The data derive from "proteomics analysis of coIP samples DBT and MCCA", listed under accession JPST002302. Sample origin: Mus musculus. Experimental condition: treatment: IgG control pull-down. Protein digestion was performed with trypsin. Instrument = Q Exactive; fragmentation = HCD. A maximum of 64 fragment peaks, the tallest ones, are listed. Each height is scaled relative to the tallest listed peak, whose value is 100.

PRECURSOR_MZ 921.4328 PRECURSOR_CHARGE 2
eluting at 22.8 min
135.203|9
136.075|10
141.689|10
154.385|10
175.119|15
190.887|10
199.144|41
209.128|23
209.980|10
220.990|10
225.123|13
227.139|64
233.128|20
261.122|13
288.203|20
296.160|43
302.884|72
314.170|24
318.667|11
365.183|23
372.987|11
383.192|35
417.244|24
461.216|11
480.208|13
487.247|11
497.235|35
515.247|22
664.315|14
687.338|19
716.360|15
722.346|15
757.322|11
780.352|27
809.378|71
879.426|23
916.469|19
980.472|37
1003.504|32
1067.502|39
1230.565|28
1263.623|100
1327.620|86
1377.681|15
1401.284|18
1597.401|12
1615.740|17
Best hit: [Delta:H(2)C(2)]-ISSSNPYSTVTM[Oxidation]DELR (fairly confident)
Theoretical neutral mass: 1840.8513 Da; Precursor error: -0.1 ppm; Explained intensity: 69%; Bonds covered: 11 of 15; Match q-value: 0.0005; From protein: Alpha-actinin-2 (Actn2, Q9JI91); Protein's organism: Mus musculus; Precursor neutral mass: 1840.851 Da; Order taken from the database: I1-S2, S4-N5, T11-D13
Peak labels:
* 136.075 = immonium Y
* 175.119 = y1
* 199.144 = a2
* 209.128 = b2-18
* 227.139 = b2
* 233.128 = int. PY-28
* 261.122 = int. PY
* 288.203 = y2
* 296.160 = b3-18
* 314.170 = b3
* 383.192 = b4-18
* 417.244 = y3
* 487.247 = a5
* 497.235 = b5-18
* 515.247 = b5
* 664.315 = y11^2+
* 716.360 = y6-64
* 780.352 = y6
* 879.426 = y7
* 916.469 = y8-64
* 980.472 = y8
* 1003.504 = y9-64
* 1067.502 = y9
* 1230.565 = y10
* 1263.623 = y11-64
* 1327.620 = y11
* 1615.740 = y14